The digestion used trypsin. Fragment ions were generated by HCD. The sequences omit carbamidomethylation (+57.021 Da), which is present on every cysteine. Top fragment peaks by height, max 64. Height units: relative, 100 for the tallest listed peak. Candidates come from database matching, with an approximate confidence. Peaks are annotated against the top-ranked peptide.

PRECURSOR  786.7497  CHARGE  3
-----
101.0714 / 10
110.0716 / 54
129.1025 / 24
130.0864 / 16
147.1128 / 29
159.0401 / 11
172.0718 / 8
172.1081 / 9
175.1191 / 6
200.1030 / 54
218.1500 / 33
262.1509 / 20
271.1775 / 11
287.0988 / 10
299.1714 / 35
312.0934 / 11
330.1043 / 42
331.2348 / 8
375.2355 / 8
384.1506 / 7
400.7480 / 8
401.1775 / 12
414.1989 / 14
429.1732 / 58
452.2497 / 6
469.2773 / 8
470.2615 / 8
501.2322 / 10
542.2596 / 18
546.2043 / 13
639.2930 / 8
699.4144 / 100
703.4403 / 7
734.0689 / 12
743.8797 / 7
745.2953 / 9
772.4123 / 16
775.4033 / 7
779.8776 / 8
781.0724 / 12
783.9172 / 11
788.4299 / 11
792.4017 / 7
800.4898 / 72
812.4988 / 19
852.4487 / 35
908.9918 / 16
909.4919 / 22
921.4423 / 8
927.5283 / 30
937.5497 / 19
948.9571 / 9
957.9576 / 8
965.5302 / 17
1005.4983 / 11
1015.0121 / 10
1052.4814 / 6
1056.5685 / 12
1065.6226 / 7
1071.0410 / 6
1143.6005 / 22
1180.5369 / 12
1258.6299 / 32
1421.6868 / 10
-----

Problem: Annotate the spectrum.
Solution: [(147.1128, "y1 +K"), (218.1500, "y2 +A"), (331.2348, "y3 +I"), (703.4403, "y7"), (800.4898, "y8 +P"), (400.7480, "y8^2"), (937.5497, "y9 +H"), (469.2773, "y9^2"), (783.9172, "y14^2"), (852.4487, "y15^2 +H"), (908.9918, "y16^2 +L"), (965.5302, "y17^2 +L"), (734.0689, "y20^3 +GNV"), (159.0401, "b1 +[Carbamyl]-D"), (330.1043, "b3 +GN"), (429.1732, "b4 +V"), (542.2596, "b5 +L"), (792.4017, "b7 +LH"), (921.4423, "b8 +E"), (1052.4814, "b9 +M"), (1180.5369, "b10 +Q"), (1421.6868, "b12 +IQ"), (779.8776, "b13^2 +H"), (957.9576, "b17^2"), (1071.0410, "b19^2 +LI"), (129.1025, "y1-H2O"), (130.0864, "y1-NH3"), (775.4033, "y14-NH3^2"), (312.0934, "b3-H2O"), (948.9571, "b17-H2O^2"), (1005.4983, "b18-H2O^2"), (401.1775, "a4"), (781.0724, "prec-NH3^3"), (172.0718, "internal-GN"), (470.2615, "internal-PTASL"), (101.0714, "Q immonium"), (110.0716, "H immonium"), (909.4919, "y16^2 iso1")]

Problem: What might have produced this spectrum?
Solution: [Carbamyl]-DGNVLLHEMQIQHPTASLIAK
Confidence: 0.99